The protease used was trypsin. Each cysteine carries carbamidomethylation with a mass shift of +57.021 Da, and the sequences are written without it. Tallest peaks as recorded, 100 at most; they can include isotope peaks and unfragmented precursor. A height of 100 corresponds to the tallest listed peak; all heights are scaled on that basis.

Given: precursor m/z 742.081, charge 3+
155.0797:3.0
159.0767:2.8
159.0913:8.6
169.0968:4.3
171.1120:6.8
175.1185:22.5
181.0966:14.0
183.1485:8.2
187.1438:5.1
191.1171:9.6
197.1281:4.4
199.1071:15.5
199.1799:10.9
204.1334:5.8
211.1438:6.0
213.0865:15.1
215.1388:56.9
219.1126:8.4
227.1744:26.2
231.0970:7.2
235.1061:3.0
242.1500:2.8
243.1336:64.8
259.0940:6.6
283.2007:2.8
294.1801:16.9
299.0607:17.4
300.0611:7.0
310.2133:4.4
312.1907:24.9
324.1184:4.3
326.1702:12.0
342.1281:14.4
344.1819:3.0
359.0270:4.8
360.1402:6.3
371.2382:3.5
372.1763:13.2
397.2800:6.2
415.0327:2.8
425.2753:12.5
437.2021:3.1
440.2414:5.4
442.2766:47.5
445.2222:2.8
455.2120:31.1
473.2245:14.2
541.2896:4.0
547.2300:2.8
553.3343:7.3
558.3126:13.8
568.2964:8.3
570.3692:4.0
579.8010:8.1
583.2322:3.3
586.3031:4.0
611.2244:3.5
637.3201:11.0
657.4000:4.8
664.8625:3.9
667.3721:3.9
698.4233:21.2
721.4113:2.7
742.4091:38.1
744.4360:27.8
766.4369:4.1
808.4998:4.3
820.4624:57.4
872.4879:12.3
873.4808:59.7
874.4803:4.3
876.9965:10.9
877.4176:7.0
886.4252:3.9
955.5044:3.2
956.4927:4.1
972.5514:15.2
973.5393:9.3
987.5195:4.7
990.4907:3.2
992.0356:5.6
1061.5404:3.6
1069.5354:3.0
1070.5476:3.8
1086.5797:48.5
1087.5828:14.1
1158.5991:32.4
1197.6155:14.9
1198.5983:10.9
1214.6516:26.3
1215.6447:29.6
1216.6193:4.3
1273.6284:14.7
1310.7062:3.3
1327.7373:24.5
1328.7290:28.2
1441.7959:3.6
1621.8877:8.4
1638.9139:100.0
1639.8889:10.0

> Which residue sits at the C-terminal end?
It is arginine (R).

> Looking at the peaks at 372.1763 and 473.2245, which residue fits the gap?
The interval measures 101.0482 and matches threonine (T), residue mass 101.0477.

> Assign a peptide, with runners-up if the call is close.
LEETLPTILQNVESSKPAVR
Reliability: almost certain, 99%

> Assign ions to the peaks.
169.0968 int PA | 171.1120 int AV | 175.1185 y1 | 181.0966 int PT-H2O | 183.1485 int LP-CO | 199.1071 int PT | 199.1799 int IL-CO | 211.1438 int LP | 213.0865 int ET-H2O | 215.1388 a2 | 227.1744 int IL | 231.0970 int ET | 242.1500 int LQ | 243.1336 b2 | 259.0940 int EE | 294.1801 int TLP-H2O | 312.1907 int TLP | 342.1281 int EET-H2O | 344.1819 a3 | 360.1402 int EET | 372.1763 b3 | 425.2753 int LPTI | 442.2766 y4 | 455.2120 b4-H2O | 473.2245 b4 | 553.3343 y5-NH3 | 558.3126 a5 | 568.2964 b5-H2O | 570.3692 y5 | 586.3031 b5 | 657.4000 y6 | 667.3721 int PTILQN | 744.4360 y7 | 873.4808 y8 | 874.4803 y8 M+1 | 955.5044 y9-NH3 | 972.5514 y9 | 1086.5797 y10 | 1087.5828 y10 M+1 | 1197.6155 y11-NH3 | 1214.6516 y11 | 1215.6447 y11 M+1 | 1310.7062 y12-NH3 | 1327.7373 y12 | 1621.8877 y15-NH3 | 1638.9139 y15

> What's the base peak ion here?
The ion y15 gives the peak at m/z 1638.9139; it corresponds to the last 15 residues (PTILQNVESSKPAVR), charge 1+.

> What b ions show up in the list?
b2, b3, b4 and b5.

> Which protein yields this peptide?
eIF-2-alpha kinase activator GCN1 (SMACR_07644, A0A8S8ZWV6), residues 1726 to 1745.

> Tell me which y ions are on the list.
y1, y4, y5, y6, y7, y8, y9, y10, y11, y12 and y15.